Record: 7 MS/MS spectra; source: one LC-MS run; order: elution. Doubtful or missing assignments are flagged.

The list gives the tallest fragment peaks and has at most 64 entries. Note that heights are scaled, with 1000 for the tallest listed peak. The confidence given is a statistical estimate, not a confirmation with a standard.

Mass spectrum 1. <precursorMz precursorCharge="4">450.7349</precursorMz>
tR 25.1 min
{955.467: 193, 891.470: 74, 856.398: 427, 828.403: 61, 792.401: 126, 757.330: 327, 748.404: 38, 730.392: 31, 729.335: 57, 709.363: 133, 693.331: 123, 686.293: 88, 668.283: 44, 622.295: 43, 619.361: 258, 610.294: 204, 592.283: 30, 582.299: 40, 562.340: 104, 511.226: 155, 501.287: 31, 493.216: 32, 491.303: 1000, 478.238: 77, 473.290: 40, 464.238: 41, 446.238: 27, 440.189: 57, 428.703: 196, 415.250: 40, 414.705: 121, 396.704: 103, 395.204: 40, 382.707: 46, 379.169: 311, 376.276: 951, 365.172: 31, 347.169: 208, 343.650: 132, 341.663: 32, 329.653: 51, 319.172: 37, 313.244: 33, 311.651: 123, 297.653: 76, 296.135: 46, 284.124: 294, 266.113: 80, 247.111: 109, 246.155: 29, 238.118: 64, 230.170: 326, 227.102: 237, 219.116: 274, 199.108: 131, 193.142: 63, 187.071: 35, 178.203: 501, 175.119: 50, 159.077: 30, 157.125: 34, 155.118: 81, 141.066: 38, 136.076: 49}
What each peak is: 376.276 is y_1 +K[TMT6plex], 491.303 is y_2 +D, 246.155 is y_2++, 562.340 is y_3 +A, 619.361 is y_4 +G, 748.404 is y_5 +E, 247.111 is b_2 +M[Oxidation]V, 686.293 is b_6, 343.650 is b_6++, 757.330 is b_7 +A, 379.169 is b_7++, 856.398 is b_8 +V, 428.703 is b_8++, 955.467 is b_9 +V, 478.238 is b_9++, 473.290 is y_2-H2O, 730.392 is y_5-H2O, 622.295 is b_6-CH4SO, 668.283 is b_6-H2O, 693.331 is b_7-CH4SO, 792.401 is b_8-CH4SO, 891.470 is b_9-CH4SO, 219.116 is a_2, 729.335 is a_7, 828.403 is a_8, 159.077 is int(EG-CO), 187.071 is int(EG), 199.108 is int(PE-CO), 227.102 is int(PE), 266.113 is int(PEG-H2O), 284.124 is int(PEG), 296.135 is int(SHA), 395.204 is int(SHAV), 440.189 is int(SQSH), 230.170 is whole tag
Suggested sequence: M[Oxidation]VSQSHAVVPEGADK[TMT6plex] [99%]

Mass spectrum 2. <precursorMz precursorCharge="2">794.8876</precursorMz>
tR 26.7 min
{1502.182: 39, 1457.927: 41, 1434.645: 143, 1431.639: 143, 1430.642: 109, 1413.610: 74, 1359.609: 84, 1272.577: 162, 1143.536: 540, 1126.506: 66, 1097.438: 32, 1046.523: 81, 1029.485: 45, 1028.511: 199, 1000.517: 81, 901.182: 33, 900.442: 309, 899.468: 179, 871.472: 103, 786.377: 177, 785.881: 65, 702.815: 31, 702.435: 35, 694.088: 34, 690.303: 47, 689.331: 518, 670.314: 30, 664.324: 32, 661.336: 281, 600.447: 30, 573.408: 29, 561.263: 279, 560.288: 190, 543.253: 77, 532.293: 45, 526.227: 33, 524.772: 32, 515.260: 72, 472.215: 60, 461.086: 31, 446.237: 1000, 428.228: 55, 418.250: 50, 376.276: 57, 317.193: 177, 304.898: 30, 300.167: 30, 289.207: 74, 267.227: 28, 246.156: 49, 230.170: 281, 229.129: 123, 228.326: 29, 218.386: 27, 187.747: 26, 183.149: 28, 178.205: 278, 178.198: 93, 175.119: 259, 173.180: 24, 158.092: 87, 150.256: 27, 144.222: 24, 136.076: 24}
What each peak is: 175.119 is y_1 +R, 246.156 is y_2 +A, 317.193 is y_3 +A, 561.263 is y_5 +N[Deamidated]E, 690.303 is y_6 +E, 900.442 is y_8 +PI, 1029.485 is y_9 +E, 560.288 is b_3 +[TMT6plex]-SEN, 689.331 is b_4 +E, 786.377 is b_5 +P, 899.468 is b_6 +I, 1028.511 is b_7 +E, 1143.536 is b_8 +N[Deamidated], 1272.577 is b_9 +E, 158.092 is y_1-NH3, 229.129 is y_2-NH3, 300.167 is y_3-NH3, 428.228 is y_4-H2O, 1126.506 is b_8-NH3, 289.207 is a_1, 418.250 is a_2, 532.293 is a_3, 661.336 is a_4, 871.472 is a_6, 1000.517 is a_7, 785.881 is p-H2O++, 230.170 is whole tag
Suggested sequence: [TMT6plex]-SENEPIEN[Deamidated]EAAR [98%]

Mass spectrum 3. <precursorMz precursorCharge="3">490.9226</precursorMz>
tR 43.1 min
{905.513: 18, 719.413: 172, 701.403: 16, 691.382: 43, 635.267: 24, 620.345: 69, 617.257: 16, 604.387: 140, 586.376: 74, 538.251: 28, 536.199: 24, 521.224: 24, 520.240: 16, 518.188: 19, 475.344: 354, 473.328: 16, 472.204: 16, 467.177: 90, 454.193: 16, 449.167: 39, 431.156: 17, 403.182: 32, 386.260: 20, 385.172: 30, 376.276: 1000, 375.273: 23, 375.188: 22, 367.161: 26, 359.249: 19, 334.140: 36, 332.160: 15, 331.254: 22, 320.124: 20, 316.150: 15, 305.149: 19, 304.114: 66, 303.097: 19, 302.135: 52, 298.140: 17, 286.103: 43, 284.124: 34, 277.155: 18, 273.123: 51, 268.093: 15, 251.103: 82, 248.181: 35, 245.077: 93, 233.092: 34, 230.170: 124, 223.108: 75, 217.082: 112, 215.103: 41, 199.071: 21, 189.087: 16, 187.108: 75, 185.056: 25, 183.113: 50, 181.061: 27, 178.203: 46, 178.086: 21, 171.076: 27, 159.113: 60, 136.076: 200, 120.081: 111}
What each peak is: 376.276 is y_1 +K[TMT6plex], 475.344 is y_2 +V, 604.387 is y_3 +E, 719.413 is y_4 +D, 905.513 is y_6 +SV, 251.103 is b_2 +YS, 467.177 is b_4 +TD, 359.249 is y_1-NH3, 586.376 is y_3-H2O, 701.403 is y_4-H2O, 233.092 is b_2-H2O, 334.140 is b_3-H2O, 449.167 is b_4-H2O, 635.267 is b_6-H2O, 223.108 is a_2, 159.113 is int(VS-CO), 171.076 is int(ST-H2O), 187.108 is int(VS), 189.087 is int(ST), 199.071 is int(TD-H2O), 215.103 is int(DV), 217.082 is int(TD), 245.077 is int(DE), 284.124 is int(DVS-H2O), 286.103 is int(STD-H2O), 298.140 is int(TDV-H2O), 302.135 is int(DVS), 304.114 is int(STD), 316.150 is int(TDV), 403.182 is int(STDV), 136.076 is Imm-Y, 230.170 is whole tag
Suggested sequence: YSTDVSVDEVK[TMT6plex] [99%]

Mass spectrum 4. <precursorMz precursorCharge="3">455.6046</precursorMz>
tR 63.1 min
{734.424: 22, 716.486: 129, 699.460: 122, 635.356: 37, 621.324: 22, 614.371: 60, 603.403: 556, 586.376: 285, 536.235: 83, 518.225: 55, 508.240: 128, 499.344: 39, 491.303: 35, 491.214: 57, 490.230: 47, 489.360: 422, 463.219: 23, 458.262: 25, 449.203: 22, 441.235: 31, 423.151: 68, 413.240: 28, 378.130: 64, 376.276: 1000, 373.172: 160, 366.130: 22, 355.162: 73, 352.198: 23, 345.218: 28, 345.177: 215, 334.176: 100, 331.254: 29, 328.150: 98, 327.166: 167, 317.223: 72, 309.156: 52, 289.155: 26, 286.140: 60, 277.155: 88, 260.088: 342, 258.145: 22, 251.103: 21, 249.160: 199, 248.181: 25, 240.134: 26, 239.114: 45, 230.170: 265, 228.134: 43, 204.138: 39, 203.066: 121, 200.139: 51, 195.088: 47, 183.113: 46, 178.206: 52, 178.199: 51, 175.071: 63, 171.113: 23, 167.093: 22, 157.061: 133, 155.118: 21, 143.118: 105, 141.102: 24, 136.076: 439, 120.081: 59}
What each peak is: 376.276 is y_1 +K[TMT6plex], 489.360 is y_2 +L, 603.403 is y_3 +N, 716.486 is y_4 +I, 203.066 is b_2 +SD, 260.088 is b_3 +G, 373.172 is b_4 +I, 536.235 is b_5 +Y, 586.376 is y_3-NH3, 699.460 is y_4-NH3, 355.162 is b_4-H2O, 518.225 is b_5-H2O, 175.071 is a_2, 345.177 is a_4, 508.240 is a_5, 143.118 is int(GI-CO), 171.113 is int(GI), 200.139 is int(IN-CO), 228.134 is int(IN), 249.160 is int(IY-CO), 277.155 is int(IY), 286.140 is int(DGI), 334.176 is int(GIY), 449.203 is int(DGIY), 136.076 is Imm-Y, 230.170 is whole tag
Suggested sequence: SDGIYIINLK[TMT6plex] [99%]

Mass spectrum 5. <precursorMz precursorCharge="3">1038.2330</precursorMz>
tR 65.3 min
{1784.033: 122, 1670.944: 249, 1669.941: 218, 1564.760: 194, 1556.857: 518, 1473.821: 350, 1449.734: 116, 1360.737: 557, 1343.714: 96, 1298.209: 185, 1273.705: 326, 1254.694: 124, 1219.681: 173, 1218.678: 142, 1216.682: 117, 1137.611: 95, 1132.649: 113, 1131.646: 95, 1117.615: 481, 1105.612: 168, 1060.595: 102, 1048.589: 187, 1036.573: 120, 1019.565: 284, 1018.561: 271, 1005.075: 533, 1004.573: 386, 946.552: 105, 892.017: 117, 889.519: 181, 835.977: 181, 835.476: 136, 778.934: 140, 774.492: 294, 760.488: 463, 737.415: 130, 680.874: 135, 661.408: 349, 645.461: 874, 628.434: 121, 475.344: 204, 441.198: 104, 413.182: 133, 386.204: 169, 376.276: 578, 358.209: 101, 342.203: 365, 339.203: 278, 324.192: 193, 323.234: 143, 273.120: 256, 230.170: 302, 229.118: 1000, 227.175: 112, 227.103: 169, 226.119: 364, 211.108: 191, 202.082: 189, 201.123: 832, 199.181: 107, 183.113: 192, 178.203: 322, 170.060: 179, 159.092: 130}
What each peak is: 376.276 is y_1 +K[TMT6plex], 645.461 is y_3 +LR, 323.234 is y_3++, 760.488 is y_4 +D, 946.552 is y_6 +AD, 1060.595 is y_7 +N, 1117.615 is y_8 +G, 1216.682 is y_9 +V, 1273.705 is y_10 +G, 1360.737 is y_11 +S, 680.874 is y_11++, 1473.821 is y_12 +L, 737.415 is y_12++, 1036.573 is y_17++, 229.118 is b_2 +EV, 342.203 is b_3 +I, 628.434 is y_3-NH3, 1343.714 is y_11-NH3, 1669.941 is y_14-CH4SO, 1004.573 is y_17-CH4SO++, 211.108 is b_2-H2O, 324.192 is b_3-H2O, 201.123 is a_2, 1556.857 is p++, 199.181 is int(IL-CO), 202.082 is int(NS), 226.119 is int(PQ), 227.175 is int(IL), 273.120 is int(SGGA), 339.203 is int(PQL), 386.204 is int(AINS), 230.170 is whole tag, 1005.075 is y_17-CH4SO++ iso1, 1670.944 is y_14-CH4SO iso1
Suggested sequence: EVILSGGAINSPQLLM[Oxidation]LSGVGNADDLRK[TMT6plex] [80%]; or EVILSGGAINSP[Oxidation]QLLMLSGVGNADDLRK[TMT6plex] [10%]

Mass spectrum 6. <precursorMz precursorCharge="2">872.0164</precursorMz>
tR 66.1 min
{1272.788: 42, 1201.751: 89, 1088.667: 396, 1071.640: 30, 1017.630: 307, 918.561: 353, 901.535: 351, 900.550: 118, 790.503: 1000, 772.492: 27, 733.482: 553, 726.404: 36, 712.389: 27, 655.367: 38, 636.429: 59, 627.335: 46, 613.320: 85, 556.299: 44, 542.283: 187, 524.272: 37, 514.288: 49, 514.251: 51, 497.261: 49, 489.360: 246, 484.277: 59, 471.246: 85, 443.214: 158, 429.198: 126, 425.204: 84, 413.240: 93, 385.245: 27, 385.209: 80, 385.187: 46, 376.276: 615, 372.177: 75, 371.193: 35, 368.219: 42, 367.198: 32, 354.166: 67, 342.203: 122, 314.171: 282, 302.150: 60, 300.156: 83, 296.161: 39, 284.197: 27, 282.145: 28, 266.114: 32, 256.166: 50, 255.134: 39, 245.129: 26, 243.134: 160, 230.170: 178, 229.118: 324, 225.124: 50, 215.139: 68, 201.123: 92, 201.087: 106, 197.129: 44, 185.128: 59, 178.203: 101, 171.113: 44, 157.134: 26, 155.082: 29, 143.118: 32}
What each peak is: 376.276 is y_1 +K[TMT6plex], 489.360 is y_2 +I, 636.429 is y_3 +F, 733.482 is y_4 +P, 790.503 is y_5 +G, 918.561 is y_6 +Q, 1017.630 is y_7 +V, 1088.667 is y_8 +A, 1201.751 is y_9 +I, 1272.788 is y_10 +A, 229.118 is b_2 +VE, 342.203 is b_3 +I, 471.246 is b_4 +E, 542.283 is b_5 +A, 655.367 is b_6 +I, 726.404 is b_7 +A, 901.535 is y_6-NH3, 1071.640 is y_8-NH3, 524.272 is b_5-H2O, 201.123 is a_2, 514.288 is a_5, 143.118 is int(AV-CO), 155.082 is int(GP), 157.134 is int(AI-CO), 171.113 is int(AV), 185.128 is int(AI), 201.087 is int(EA), 215.139 is int(EI-CO), 225.124 is int(EI-H2O), 243.134 is int(EI), 245.129 is int(PF), 256.166 is int(AIA), 284.197 is int(IAV), 296.161 is int(IEA-H2O), 302.150 is int(GPF), 314.171 is int(IEA), 354.166 is int(EIE-H2O), 372.177 is int(EIE), 385.209 is int(EAIA), 443.214 is int(EIEA), 230.170 is whole tag
Suggested sequence: VEIEAIAVQGPFIK[TMT6plex] [99%]

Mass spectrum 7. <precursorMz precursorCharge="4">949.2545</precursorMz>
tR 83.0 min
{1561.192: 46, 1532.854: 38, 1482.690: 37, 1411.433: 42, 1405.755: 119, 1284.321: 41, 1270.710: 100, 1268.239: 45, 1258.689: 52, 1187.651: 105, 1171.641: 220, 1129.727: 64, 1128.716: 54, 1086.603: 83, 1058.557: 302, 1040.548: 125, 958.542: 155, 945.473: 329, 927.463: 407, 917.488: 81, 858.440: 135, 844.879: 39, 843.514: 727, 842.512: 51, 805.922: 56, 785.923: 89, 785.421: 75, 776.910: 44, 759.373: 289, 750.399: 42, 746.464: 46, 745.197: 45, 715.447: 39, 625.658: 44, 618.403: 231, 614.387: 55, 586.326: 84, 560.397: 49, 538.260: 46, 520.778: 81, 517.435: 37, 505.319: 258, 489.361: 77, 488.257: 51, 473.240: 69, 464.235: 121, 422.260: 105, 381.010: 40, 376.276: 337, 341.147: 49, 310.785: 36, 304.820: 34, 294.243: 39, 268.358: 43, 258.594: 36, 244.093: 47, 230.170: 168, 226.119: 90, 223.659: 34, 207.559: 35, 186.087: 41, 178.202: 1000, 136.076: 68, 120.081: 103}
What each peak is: 376.276 is y_1 +K[TMT6plex], 505.319 is y_2 +E, 618.403 is y_3 +I, 746.464 is y_4 +Q, 843.514 is y_5 +P, 422.260 is y_5++, 958.542 is y_6 +D, 1086.603 is y_7 +Q, 1187.651 is y_8 +T, 1258.689 is y_9 +A, 1405.755 is y_10 +F, 488.257 is b_2 +[TMT6plex]-EE, 759.373 is b_5 +VGD, 858.440 is b_6 +V, 945.473 is b_7 +S, 1058.557 is b_8 +I, 1171.641 is b_9 +L, 1270.710 is b_10 +V, 927.463 is b_7-H2O, 1040.548 is b_8-H2O, 186.087 is int(NA), 226.119 is int(PQ), 244.093 is int(QD), 341.147 is int(QDP), 120.081 is Imm-F, 136.076 is Imm-Y, 230.170 is whole tag
Suggested sequence: [TMT6plex]-EEVGDVSILVNNAGVVYTADLFATQDPQIEK[TMT6plex] selected as M+1 [95%]

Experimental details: Sampled organism(s): Mus musculus. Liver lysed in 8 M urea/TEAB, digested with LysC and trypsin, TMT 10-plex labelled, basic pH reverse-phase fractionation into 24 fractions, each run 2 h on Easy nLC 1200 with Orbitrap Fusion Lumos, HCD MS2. Recorded for this sample: run type: fraction series; material: liver; genotype: Hlcs floxed; time: 24 h fasted; tmt mix: eGFP-injected control and iCre-injected Hlcs liver knockout; fraction: 3. The proteins were cleaved with trypsin. Spectra were acquired by HCD fragmentation; the instrument was Orbitrap Fusion Lumos.